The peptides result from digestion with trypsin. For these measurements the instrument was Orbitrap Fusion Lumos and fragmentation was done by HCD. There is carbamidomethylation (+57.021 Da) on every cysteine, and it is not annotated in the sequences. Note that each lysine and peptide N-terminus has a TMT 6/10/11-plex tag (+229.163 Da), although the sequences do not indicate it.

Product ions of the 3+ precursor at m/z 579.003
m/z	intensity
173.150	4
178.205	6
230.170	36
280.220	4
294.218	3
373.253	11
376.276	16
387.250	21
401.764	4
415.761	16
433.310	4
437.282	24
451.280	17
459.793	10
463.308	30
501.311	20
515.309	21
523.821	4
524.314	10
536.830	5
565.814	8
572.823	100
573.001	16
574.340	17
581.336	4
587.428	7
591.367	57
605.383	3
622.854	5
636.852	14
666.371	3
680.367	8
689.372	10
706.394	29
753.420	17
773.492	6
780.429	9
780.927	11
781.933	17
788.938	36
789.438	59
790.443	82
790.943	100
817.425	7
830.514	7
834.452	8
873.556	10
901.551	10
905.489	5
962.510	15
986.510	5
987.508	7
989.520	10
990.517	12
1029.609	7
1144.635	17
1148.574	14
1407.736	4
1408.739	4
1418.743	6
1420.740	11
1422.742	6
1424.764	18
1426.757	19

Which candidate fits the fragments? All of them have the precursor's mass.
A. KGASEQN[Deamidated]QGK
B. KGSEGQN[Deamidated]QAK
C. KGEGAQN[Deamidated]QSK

Candidate C: KGEGAQN[Deamidated]QSK. Matched b and y ions: 6 for A, 5 for B and 22 for C.

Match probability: 99%
Fragment matches:
- b7(2+), 572.823
- y3, 591.367
- intact tag, 230.170
- y2, 463.308
- y4, 706.394
- b3(2+), 387.250
- b6(2+), 515.309
- y3-17, 574.340
- b7, 1144.635
- b5(2+), 451.280
- y1, 376.276
- p-18(3+), 573.001
- b4(2+), 415.761
- y7, 962.510
- y9, 1148.574
- b8(2+), 636.852
- y4-17, 689.372
- a5, 873.556
- b5, 901.551
- y5, 834.452
- b9(2+), 680.367
- b6, 1029.609
- b1, 587.428
- b4, 830.514
- y5-17, 817.425
- b3, 773.492
- y6, 905.489
- b1(2+), 294.218